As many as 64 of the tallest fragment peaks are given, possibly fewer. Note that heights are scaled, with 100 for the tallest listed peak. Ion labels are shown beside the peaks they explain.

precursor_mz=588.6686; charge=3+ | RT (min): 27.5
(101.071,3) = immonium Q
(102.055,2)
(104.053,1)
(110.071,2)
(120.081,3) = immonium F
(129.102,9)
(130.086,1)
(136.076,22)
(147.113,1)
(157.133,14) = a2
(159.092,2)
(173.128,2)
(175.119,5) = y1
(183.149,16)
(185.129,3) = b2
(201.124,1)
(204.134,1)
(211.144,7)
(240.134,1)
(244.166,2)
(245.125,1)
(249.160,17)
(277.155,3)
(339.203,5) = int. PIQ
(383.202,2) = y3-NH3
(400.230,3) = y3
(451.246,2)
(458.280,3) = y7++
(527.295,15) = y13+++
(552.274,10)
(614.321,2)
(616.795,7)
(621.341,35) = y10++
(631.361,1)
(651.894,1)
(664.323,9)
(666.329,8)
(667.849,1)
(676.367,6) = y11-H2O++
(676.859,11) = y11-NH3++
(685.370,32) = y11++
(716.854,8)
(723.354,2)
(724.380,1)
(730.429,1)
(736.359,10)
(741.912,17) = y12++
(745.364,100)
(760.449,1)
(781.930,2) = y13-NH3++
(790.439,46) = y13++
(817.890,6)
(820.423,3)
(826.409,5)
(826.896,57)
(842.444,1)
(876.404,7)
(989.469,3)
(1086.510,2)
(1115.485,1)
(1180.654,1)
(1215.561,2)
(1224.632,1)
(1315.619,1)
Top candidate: AIPIQPNDRIFVPQR [99%]
Precursor mass error: -0.2 ppm; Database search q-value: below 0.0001; Protein's organism: Akkermansia muciniphila; Observed mass: 1762.984 Da

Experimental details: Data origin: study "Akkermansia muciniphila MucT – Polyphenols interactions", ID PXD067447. This sample is of Akkermansia muciniphila ATCC BAA-835 origin. Recorded for this sample: strain: MucT (ATCC BAA-835); material: cells; medium: basal medium; treatment: vehicle control; time: 21 h. The sample was digested using trypsin. Acquired on Orbitrap Exploris 480 with HCD.